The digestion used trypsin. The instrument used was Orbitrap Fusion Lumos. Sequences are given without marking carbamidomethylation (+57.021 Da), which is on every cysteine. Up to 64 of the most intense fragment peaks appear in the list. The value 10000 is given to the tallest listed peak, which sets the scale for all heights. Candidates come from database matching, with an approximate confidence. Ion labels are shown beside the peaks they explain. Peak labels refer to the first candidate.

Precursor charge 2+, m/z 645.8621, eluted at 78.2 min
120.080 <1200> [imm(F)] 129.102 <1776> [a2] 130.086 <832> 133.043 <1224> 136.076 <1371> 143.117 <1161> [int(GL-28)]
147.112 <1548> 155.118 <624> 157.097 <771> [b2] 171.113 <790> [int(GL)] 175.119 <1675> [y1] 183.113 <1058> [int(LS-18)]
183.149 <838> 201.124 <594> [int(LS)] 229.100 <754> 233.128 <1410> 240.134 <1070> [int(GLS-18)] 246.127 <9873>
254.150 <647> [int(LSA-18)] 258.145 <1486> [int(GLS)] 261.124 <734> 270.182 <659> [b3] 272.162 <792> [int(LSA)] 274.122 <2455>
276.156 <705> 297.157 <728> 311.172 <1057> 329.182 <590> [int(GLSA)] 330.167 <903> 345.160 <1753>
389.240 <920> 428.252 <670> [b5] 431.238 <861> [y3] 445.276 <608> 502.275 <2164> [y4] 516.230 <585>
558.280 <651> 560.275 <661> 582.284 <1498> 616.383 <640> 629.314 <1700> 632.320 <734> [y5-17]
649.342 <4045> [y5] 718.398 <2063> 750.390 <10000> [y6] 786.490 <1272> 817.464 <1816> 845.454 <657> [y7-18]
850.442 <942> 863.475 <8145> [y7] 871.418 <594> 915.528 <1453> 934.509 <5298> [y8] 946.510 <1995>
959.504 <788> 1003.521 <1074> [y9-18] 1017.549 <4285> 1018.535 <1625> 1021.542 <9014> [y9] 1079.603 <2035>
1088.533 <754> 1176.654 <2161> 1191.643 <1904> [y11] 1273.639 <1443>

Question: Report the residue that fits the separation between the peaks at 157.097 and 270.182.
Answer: The spacing of 113.085 matches leucine or isoleucine (L/I), whose residue mass is 113.084.

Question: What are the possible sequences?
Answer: VGLSALTFAQQR - 0.99
Likely interfering peptide: CLAEVSELIEK/2 at m/z 645.83, with y1 147.112, b2 274.122, y2 276.156, b3 345.160, y3 389.240, y6 718.398, y7 817.464, y8 946.510, y9 1017.549